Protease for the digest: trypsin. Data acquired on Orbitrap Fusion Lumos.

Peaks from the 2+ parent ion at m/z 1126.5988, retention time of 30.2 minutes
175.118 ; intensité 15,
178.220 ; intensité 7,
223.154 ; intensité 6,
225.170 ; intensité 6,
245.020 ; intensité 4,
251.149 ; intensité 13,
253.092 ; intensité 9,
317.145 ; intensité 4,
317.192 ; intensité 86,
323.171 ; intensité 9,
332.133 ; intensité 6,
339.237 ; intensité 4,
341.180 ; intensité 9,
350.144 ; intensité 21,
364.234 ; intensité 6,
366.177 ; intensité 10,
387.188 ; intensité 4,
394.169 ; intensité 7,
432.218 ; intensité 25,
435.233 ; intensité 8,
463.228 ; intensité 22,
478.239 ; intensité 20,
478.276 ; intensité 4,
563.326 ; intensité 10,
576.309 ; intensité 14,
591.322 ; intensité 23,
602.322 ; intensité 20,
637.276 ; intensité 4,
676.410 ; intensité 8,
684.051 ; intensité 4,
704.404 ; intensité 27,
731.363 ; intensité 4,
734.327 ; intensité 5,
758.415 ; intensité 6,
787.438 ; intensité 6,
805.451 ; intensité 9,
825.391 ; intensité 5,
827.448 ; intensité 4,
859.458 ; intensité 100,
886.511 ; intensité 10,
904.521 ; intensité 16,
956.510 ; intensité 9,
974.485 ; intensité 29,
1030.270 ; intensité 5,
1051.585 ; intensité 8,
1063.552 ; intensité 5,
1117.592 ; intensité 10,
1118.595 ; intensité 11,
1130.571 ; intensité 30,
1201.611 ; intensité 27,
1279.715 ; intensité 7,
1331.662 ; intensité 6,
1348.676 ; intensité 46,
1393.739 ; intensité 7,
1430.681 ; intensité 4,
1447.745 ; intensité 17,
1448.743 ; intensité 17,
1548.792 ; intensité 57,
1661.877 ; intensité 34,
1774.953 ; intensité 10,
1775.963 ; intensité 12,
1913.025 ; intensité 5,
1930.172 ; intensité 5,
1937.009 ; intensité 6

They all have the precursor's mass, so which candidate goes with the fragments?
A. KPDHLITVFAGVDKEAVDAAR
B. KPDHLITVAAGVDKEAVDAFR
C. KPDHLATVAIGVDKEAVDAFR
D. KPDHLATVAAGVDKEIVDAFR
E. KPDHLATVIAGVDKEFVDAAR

Choice A, KPDHLITVFAGVDKEAVDAAR. Matched b and y fragment ions: 23 for A, 13 for B, 7 for C, 7 for D and 9 for E.

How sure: near certain, 99%
Fragment annotation: 859.458 [y8] | 317.192 [y3] | 1548.792 [y15] | 1348.676 [y13] | 1661.877 [y16] | 1130.571 [y11] | 974.485 [y9] | 704.404 [b6] | 1201.611 [y12] | 432.218 [y4] | 591.322 [b5] | 463.228 [PDHL internal] | 350.144 [PDH internal] | 602.322 [y6] | 478.239 [b4] | 1448.743 [y14 isotope] | 1447.745 [y14] | 904.521 [b8] | 175.118 [y1] | 576.309 [PDHLI internal] | 251.149 [HL internal] | 1775.963 [y17 isotope] | 563.326 [a5] | 366.177 [DHL internal] | 1774.953 [y17] | 1117.592 [precursor-H2O++] | 886.511 [b8-H2O] | 341.180 [b3] | 805.451 [b7] | 956.510 [y18++] | 253.092 [DH internal] | 323.171 [b3-H2O] | 676.410 [a6] | 1051.585 [b9] | 1393.739 [b13] | 223.154 [HL-CO internal] | 1331.662 [y13-NH3] | 364.234 [HLI internal] | 787.438 [b7-H2O] | 731.363 [y7]